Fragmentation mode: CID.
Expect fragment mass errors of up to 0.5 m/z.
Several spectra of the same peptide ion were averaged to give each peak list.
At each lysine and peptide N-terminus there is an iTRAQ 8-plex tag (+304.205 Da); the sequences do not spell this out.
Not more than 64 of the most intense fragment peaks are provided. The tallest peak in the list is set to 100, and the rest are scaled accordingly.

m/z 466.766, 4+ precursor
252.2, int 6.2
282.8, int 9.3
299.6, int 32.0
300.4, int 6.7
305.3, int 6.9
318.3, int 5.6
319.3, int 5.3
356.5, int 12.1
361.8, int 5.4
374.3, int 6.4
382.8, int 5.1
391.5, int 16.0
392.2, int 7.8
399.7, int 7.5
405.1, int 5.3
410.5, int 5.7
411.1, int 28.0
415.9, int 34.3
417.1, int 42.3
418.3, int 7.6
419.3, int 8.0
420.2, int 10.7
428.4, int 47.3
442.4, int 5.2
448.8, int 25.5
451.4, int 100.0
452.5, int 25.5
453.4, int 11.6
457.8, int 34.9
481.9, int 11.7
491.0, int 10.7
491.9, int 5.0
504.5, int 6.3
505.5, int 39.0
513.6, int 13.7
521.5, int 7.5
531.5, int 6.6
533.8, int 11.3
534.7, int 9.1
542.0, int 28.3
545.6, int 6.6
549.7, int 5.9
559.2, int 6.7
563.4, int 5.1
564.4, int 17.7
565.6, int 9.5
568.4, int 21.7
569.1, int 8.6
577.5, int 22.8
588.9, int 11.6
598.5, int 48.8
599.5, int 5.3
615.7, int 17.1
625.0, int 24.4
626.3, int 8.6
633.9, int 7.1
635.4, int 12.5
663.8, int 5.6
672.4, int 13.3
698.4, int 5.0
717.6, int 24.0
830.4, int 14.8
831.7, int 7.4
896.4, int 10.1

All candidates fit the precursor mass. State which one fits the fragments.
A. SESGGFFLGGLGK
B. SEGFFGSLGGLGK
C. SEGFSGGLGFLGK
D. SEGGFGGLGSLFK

D. In terms of matched b and y ions, the counts are 4 for A, 4 for B, 4 for C and 14 for D.

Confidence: confident
Assignments:
y_3 2+: 356.5
b_1: 392.2
b_6 2+: 420.2
y_5 2+: 428.4
b_7 2+: 448.8
y_1: 451.4
y_1 13C: 452.5
b_8 2+: 505.5
y_7 2+: 513.6
b_2: 521.5
b_9 2+: 533.8
y_8 2+: 542.0
b_10-H2O 2+: 568.4
b_10 2+: 577.5
y_2: 598.5
y_2 13C: 599.5
y_9 2+: 615.7
b_11-H2O 2+: 625.0
b_11 2+: 633.9
b_4: 635.4
y_11 2+: 672.4
b_7: 896.4